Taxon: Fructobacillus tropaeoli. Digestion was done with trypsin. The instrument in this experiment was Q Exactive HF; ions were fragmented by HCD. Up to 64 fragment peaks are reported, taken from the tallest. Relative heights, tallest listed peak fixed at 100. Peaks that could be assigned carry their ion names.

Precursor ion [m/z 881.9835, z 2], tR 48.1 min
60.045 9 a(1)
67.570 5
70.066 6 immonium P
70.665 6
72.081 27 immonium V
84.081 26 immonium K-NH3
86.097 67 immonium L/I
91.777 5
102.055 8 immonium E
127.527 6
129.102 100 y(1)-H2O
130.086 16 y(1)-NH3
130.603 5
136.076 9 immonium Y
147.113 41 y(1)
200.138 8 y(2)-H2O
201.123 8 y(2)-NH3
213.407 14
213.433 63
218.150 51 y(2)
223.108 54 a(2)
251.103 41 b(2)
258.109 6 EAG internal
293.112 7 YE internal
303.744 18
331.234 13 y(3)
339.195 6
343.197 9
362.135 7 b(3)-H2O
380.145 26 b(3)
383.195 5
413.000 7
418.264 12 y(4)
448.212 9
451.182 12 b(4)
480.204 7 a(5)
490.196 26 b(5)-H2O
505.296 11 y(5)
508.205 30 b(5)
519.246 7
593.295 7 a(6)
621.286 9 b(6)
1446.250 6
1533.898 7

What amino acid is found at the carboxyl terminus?
Lysine, i.e. K.

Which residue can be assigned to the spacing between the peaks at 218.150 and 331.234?
The observed gap, 113.084, agrees with the residue mass of leucine or isoleucine (L/I), 113.084.

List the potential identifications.
SYEAGIKPIEVASSIAK
Estimated probability: 99%

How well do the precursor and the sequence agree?
Calculated m/z: 881.9829; error: +0.7 ppm.

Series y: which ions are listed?
y1, y2, y3, y4 and y5.

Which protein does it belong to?
Threonine--tRNA ligase (thrS, A0A3F3GWV5), residues 15 to 31.